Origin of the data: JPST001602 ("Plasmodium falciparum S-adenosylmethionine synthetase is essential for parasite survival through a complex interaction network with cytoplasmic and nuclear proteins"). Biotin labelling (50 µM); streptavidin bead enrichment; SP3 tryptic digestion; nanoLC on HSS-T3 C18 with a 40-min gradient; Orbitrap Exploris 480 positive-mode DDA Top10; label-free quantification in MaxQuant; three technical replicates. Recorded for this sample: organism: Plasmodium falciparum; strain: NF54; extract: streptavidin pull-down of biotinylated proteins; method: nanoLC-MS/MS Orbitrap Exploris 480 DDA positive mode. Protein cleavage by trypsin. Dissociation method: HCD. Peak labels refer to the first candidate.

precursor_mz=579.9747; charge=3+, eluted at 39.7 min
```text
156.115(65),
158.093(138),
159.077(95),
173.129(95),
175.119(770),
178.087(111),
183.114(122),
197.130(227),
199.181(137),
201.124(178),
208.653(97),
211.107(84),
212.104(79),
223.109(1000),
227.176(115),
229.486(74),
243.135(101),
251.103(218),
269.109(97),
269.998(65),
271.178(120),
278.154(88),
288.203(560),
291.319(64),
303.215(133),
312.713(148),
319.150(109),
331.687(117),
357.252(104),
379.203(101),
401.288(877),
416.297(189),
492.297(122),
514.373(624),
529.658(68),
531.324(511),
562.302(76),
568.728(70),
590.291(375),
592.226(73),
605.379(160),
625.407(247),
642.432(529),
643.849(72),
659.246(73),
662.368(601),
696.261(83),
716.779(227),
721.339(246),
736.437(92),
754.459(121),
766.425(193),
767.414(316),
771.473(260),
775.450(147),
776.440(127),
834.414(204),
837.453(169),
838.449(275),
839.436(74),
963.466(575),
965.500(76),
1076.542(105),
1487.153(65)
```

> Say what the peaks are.
y1 +R 175.119 | y2 +K 303.215 | y3 +I 416.297 | y3++ 208.653 | y4 +D 531.324 | y5 +M 662.368 | y5++ 331.687 | y6 +I 775.450 | b5 590.291 | b6 +M 721.339 | b7 +I 834.414 | b8 +E 963.466 | b9 +I 1076.542 | y1-NH3 158.093 | a2 197.130 | a5 562.302

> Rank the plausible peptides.
[Gln->pyro-Glu]-QIDLHMIEIMDIKR
P(correct): 99%

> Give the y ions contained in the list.
y1, y2, y3, y4, y5 and y6.

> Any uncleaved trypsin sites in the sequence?
n = 1; after K13.

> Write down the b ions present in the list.
b5, b6, b7, b8 and b9.

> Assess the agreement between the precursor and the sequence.
Against the calculated m/z of 579.9724, the error is +4.0 ppm.